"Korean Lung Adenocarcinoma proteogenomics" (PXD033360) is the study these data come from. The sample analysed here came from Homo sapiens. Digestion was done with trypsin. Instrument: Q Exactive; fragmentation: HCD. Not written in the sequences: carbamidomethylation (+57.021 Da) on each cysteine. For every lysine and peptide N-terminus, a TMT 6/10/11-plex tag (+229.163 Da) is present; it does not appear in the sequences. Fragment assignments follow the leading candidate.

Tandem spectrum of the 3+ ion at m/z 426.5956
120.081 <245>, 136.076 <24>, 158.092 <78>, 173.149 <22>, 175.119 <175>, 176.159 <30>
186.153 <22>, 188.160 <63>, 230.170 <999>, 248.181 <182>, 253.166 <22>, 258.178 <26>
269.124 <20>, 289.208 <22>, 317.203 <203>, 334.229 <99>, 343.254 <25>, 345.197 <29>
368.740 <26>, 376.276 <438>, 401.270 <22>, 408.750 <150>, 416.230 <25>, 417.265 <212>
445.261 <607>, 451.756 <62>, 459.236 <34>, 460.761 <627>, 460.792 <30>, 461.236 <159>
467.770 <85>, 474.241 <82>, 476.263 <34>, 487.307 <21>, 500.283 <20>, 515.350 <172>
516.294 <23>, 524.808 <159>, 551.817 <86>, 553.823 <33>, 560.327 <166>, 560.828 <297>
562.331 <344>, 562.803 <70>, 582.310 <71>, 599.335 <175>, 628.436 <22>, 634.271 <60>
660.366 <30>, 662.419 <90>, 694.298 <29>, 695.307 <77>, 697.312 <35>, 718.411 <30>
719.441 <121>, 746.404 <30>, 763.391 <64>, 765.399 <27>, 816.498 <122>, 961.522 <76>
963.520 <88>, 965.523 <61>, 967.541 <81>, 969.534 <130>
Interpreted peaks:
376.276,y1
368.740,y4^2
417.265,y5^2
317.203,b1
445.261,b2
599.335,b4
746.404,b5
451.756,b6^2
515.350,y2-NH3
258.178,y2-NH3^2
662.419,y3-NH3
719.441,y4-NH3
816.498,y5-NH3
408.750,y5-NH3^2
582.310,b4-NH3
289.208,a1
718.411,a5
120.081,F immonium
230.170,cleaved tag
Peptide: SQPGFRK (confidence 99%)
Modified residues: only the fixed ones
Elemental formula: C52[13C]8H98N14[15N]2O14
Monoisotopic mass: 1276.7658 Da
Mass error: -0.6 ppm
Share of listed intensity explained: 49%
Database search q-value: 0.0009
Organism: Homo sapiens